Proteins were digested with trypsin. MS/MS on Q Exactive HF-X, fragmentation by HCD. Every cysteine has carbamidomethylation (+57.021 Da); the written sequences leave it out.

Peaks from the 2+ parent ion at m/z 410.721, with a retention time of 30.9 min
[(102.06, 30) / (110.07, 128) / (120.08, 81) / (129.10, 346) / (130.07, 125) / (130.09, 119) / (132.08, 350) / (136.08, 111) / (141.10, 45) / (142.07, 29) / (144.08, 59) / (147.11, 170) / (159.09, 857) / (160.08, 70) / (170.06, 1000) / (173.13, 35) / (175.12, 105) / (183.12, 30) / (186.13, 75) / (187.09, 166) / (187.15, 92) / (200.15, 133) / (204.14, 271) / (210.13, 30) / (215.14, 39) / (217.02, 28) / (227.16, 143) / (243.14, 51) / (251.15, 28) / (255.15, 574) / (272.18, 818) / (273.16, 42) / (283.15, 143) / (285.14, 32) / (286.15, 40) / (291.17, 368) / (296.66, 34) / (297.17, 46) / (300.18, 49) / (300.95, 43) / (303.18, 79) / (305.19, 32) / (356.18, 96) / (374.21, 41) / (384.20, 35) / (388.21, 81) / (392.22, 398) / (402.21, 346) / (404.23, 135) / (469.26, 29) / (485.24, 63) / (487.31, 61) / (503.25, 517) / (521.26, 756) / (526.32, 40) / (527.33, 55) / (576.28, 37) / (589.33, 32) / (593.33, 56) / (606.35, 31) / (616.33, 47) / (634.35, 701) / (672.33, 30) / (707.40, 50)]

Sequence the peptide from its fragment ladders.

For precursor m/z 410.721 and charge 2+: neutral mass 819.427 Da.

From a start of water plus a proton (19.018), the y ions read from the C-terminal end:
y1 147.11: +128.09 = K
y2 204.14: +57.03 = G
y3 291.17: +87.03 = S
y4 392.22: +101.05 = T
y5 521.26: +129.04 = E
y6 634.35: +113.09 = L/I
MH+ - last y ion: 186.08 = W

This spectrum was matched to WIETSGK, which has a computed mass of 819.413 Da. Note that the steps do not separate L from I.

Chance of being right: 0.99
Peaks accounted for:
102.06 E immonium
129.10 y1-H2O
130.09 y1-NH3
147.11 y1
159.09 W immonium
186.13 y2-H2O
204.14 y2
215.14 int. IE-CO
243.14 int. IE
272.18 a2
273.16 y3-H2O
291.17 y3
300.18 b2
374.21 y4-H2O
392.22 y4
402.21 parent-NH3++
503.25 y5-H2O
521.26 y5
616.33 y6-H2O
634.35 y6
Probably mixed in: AFHLANGDTQR, 3+, precursor 410.55. Ions: y1 175.12, y2 303.18, b3 356.18, y3 404.23, b4 469.26, y5 576.28